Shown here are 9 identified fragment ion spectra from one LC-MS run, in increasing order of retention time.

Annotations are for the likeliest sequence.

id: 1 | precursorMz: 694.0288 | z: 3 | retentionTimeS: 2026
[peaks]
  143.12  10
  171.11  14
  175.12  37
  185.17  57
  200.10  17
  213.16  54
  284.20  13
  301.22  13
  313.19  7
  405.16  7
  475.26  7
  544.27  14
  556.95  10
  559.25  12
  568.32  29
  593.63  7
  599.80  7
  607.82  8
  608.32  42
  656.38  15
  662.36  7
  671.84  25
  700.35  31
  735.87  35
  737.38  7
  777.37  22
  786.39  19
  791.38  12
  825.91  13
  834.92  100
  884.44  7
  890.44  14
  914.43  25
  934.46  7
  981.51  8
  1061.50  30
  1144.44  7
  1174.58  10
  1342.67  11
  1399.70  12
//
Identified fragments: 175.12 [y1] | 185.17 [a2] | 200.10 [internal AQ] | 213.16 [b2] | 284.20 [b3] | 313.19 [internal LAQ] | 475.26 [y4] | 671.84 [y12++] | 700.35 [y13++] | 735.87 [y14++] | 777.37 [y7] | 786.39 [y15++] | 825.91 [y16-H2O++] | 834.92 [y16++] | 890.44 [y17-NH3++] | 914.43 [y8] | 934.46 [y18++] | 1061.50 [y9] | 1174.58 [y10] | 1342.67 [y12] | 1399.70 [y13]
Peptide call: VLAQPTAGPALFHC[Carbamidomethyl]AAGKDR, 99%

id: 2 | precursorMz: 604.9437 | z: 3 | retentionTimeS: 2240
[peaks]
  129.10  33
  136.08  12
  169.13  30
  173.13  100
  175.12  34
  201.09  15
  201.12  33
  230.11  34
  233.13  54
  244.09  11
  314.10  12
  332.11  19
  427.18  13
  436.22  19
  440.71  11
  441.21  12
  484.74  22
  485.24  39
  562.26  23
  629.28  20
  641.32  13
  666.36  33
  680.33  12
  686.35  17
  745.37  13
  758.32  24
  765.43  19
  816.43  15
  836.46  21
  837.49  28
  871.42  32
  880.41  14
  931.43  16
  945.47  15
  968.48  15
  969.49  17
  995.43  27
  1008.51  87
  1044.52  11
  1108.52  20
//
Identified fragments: 129.10 [y1-H2O] | 233.13 [a2] | 427.18 [b4-CH4SO] | 440.71 [y7++] | 441.21 [y7++ M+1] | 641.32 [b6-CH4SO] | 680.33 [y5] | 745.37 [y6-CH4SO] | 880.41 [y7] | 931.43 [y8-CH4SO] | 995.43 [y8] | 1044.52 [y9-CH4SO] | 1108.52 [y9]
Peptide call: M[Oxidation]IDDTLLDAEEKM[Oxidation]EK, 90%

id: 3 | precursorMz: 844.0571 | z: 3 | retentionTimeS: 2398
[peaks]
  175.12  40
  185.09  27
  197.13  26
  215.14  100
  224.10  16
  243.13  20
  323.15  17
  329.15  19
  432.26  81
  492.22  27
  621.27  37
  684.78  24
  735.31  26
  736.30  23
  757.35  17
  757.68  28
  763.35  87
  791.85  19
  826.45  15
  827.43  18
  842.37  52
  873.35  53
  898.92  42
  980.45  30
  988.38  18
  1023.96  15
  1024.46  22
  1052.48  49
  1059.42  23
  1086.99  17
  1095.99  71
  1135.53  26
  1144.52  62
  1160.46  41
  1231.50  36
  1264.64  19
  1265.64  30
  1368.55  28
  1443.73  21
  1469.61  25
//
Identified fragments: 175.12 [y1] | 185.09 [internal PS] | 215.14 [a2] | 243.13 [b2] | 329.15 [internal PSGS] | 492.22 [y4] | 621.27 [y5] | 684.78 [y12++] | 735.31 [y13++] | 736.30 [y6] | 763.35 [y21+++] | 791.85 [y14++] | 842.37 [y15++] | 873.35 [y7] | 898.92 [y16++] | 980.45 [y17++] | 988.38 [y8] | 1023.96 [y18++] | 1024.46 [y18++ M+1] | 1052.48 [y19++] | 1059.42 [y9] | 1086.99 [y20-H2O++] | 1095.99 [y20++] | 1135.53 [y21-H2O++] | 1144.52 [y21++] | 1160.46 [y10] | 1231.50 [y11] | 1368.55 [y12] | 1469.61 [y13]
Peptide call: ELPSGSYLTLTHATADHDEGMER, 99%

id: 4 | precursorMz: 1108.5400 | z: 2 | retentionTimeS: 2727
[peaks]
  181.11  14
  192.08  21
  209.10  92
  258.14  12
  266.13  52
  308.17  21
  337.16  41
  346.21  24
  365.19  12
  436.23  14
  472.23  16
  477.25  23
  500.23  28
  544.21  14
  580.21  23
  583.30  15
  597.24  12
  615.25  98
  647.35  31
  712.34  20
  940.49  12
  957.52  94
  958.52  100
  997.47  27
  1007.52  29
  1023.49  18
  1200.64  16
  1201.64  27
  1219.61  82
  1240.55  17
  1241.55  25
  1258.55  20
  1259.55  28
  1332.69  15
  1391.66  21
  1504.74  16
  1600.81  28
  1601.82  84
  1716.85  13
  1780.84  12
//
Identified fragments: 308.17 [b3] | 365.19 [b4] | 436.23 [b5] | 583.30 [b6] | 712.34 [b7] | 997.47 [b10] | 1007.52 [y11] | 1023.49 [y21++] | 1219.61 [y13] | 1391.66 [y15] | 1504.74 [y16] | 1780.84 [y18]
Peptide call: AVHGAFELGDPDGGAVVYAGTGR, 90%
Likely interfering peptide: AHGAYDPATMGSVPNVGLMAQK (2+), giving 209.10 [b2] | 266.13 [b3] | 337.16 [b4] | 346.21 [y3] | 477.25 [y4] | 500.23 [b5] | 615.25 [b6] | 647.35 [y6] | 957.52 [y9] | 1200.64 [y12] | 1258.55 [b13] | 1600.81 [y16]

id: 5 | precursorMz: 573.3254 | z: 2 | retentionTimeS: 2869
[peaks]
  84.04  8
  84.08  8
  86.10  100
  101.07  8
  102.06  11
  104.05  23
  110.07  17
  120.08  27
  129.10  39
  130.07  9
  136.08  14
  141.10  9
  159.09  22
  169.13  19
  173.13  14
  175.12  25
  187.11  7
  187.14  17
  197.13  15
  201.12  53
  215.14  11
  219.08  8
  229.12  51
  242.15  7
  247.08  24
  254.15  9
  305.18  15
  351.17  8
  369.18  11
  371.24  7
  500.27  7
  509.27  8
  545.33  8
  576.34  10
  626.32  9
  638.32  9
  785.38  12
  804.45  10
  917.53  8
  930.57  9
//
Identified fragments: 84.04 [imm E-H2O] | 84.08 [imm K-NH3] | 86.10 [imm L/I] | 102.06 [imm E] | 201.12 [a2] | 229.12 [b2] | 305.18 [y3] | 576.34 [y6] | 804.45 [y8] | 917.53 [y9]
Peptide call: VELDISAIKAS, 90%

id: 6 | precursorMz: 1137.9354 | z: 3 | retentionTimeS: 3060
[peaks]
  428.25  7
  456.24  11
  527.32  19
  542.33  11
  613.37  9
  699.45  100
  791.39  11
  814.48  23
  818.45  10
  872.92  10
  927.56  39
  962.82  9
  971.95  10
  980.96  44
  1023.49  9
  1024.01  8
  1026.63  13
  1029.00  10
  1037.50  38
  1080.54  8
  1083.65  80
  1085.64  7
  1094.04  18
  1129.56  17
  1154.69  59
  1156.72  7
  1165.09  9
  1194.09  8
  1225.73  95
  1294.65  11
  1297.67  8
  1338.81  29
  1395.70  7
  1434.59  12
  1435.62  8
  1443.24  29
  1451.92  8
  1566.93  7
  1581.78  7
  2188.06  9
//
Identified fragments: 527.32 [b5] | 542.33 [y10++] | 613.37 [y12++] | 699.45 [y6] | 791.39 [b16++] | 814.48 [y7] | 818.45 [b8] | 872.92 [b17++] | 927.56 [y8] | 971.95 [b19-H2O++] | 980.96 [b19++] | 1026.63 [y9] | 1037.50 [b20++] | 1083.65 [y10] | 1094.04 [b21++] | 1129.56 [b22++] | 1154.69 [y11] | 1165.09 [b23++] | 1225.73 [y12] | 1294.65 [b13] | 1297.67 [y25++] | 1338.81 [y13] | 1395.70 [b14] | 1443.24 [y28++] | 1566.93 [y15] | 1581.78 [b16]
Peptide call: VKDLAPGHGYNAATGEYTDLIAAGVIDPVKVTR, 99%

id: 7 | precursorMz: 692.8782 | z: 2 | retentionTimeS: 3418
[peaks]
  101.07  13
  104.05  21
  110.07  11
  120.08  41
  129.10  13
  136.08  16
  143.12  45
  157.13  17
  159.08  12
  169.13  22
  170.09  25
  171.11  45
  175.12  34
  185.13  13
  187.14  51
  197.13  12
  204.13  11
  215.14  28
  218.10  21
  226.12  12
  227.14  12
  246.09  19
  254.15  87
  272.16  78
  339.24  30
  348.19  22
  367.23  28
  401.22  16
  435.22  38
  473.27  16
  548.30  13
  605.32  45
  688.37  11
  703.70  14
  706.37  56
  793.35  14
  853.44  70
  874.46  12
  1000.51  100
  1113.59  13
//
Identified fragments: 120.08 [imm F] | 129.10 [y1-H2O] | 143.12 [a2] | 159.08 [internal TG] | 171.11 [b2] | 187.14 [internal LT-CO] | 197.13 [internal LT-H2O] | 204.13 [y2] | 215.14 [internal LT] | 254.15 [b3-H2O] | 272.16 [b3] | 348.19 [y4] | 367.23 [b4-H2O] | 435.22 [y5] | 548.30 [y6] | 605.32 [y7] | 688.37 [y8-H2O] | 706.37 [y8] | 853.44 [y9] | 1000.51 [y10] | 1113.59 [y11]
Peptide call: GLTIFFTGLSGSGK, 99%

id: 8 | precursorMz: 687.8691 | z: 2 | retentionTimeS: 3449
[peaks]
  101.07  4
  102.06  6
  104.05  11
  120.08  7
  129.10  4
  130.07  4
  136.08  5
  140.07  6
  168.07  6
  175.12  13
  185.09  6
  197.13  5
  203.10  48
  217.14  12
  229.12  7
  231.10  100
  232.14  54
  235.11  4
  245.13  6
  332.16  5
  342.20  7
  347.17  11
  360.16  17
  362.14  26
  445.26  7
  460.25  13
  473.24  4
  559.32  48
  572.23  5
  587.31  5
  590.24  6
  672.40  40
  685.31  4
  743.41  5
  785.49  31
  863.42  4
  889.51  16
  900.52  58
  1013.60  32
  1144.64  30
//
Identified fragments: 102.06 [imm E] | 104.05 [imm M] | 175.12 [y1] | 203.10 [a2] | 217.14 [internal ML-CO] | 229.12 [internal LD] | 231.10 [b2] | 232.14 [y2] | 245.13 [internal ML] | 342.20 [internal LDL] | 347.17 [y3] | 360.16 [internal MLD] | 362.14 [b3] | 460.25 [y4] | 473.24 [internal MLDL] | 559.32 [y5] | 590.24 [b5] | 672.40 [y6] | 785.49 [y7] | 900.52 [y8] | 1013.60 [y9] | 1144.64 [y10]
Peptide call: TEMLDLIVIDGR, 99%

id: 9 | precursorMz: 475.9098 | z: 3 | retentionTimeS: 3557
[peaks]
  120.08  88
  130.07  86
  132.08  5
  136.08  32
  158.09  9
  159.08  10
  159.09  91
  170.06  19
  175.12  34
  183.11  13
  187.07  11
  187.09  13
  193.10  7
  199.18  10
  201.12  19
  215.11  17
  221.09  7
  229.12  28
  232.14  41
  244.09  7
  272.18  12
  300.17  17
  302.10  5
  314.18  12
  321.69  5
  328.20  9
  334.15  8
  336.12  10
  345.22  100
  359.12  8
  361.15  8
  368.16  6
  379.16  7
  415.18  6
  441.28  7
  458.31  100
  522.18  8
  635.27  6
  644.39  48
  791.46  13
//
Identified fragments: 120.08 [imm F] | 136.08 [imm Y] | 158.09 [y1-NH3] | 159.08 [internal DA-CO] | 159.09 [imm W] | 175.12 [y1] | 187.07 [internal DA] | 193.10 [internal GY-CO] | 201.12 [a2] | 215.11 [y2-NH3] | 221.09 [internal GY] | 229.12 [b2] | 232.14 [y2] | 244.09 [internal ADG] | 302.10 [internal DAD] | 314.18 [y5-NH3++] | 328.20 [y3-NH3] | 334.15 [internal FW] | 336.12 [internal DGY] | 345.22 [y3] | 359.12 [internal DADG] | 368.16 [internal GYF] | 415.18 [b4] | 441.28 [y4-NH3] | 458.31 [y4] | 635.27 [b6] | 644.39 [y5] | 791.46 [y6]
Peptide call: LDADGYFWIIGR, 99%

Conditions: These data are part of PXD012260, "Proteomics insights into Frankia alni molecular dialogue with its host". The sample comes from Frankia alni ACN14a. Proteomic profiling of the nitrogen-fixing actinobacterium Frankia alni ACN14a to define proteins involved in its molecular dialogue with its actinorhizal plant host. Conditions of this sample: strain: ACN14a. Protease used: trypsin. Which instrument? Q Exactive.